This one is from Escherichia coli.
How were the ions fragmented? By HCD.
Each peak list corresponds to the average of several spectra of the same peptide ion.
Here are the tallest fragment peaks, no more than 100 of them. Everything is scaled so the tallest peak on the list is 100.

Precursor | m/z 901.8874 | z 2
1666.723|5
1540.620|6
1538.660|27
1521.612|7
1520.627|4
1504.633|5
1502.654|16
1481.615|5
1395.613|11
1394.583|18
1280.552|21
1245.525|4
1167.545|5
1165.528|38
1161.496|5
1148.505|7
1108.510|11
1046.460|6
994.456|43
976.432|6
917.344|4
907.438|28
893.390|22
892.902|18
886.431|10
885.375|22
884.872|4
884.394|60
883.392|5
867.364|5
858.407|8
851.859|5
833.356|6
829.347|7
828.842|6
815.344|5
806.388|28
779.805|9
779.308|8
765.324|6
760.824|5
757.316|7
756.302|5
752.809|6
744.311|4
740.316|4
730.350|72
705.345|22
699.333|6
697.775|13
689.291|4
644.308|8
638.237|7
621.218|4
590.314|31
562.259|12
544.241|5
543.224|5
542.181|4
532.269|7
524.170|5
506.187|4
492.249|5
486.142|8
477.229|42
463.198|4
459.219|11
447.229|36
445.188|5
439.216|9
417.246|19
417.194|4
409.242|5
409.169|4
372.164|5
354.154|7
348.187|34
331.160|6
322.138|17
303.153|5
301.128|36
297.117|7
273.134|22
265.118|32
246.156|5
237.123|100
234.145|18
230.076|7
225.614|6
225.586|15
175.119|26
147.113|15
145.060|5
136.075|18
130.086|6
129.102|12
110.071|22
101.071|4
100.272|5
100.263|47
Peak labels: y1-H2O 129.102 | y1-NH3 130.086 | Y immonium 136.075 | internal GS 145.060 | y1 147.113 | internal ND 230.076 | y2 234.145 | a2 237.123 | b2 265.118 | b3 322.138 | y3-NH3 331.160 | y3 348.187 | b4 409.169 | y4-H2O 459.219 | y4 477.229 | b5-NH3 506.187 | y5 590.314 | b6-NH3 621.218 | b6 638.237 | y13-NH3++ 689.291 | y6 705.345 | y15-H2O++ 760.824 | y7 806.388 | prec-NH3++ 893.390 | y8 907.438 | y9 994.456 | y10 1108.510 | y11-NH3 1148.505 | y11 1165.528 | y12 1280.552 | y13 1394.583 | y14 1481.615 | y15-H2O 1520.627 | y15-NH3 1521.612 | y15 1538.660
Potential peptides:
1. TYGSNDGNSTTDIENSK	high
Explained intensity: 48% | Protein: Putative dimethyl sulfoxide reductase chain YnfE (ynfE, P77374) | Location: 207-223 | Residues the ladder does not order: T1-Y2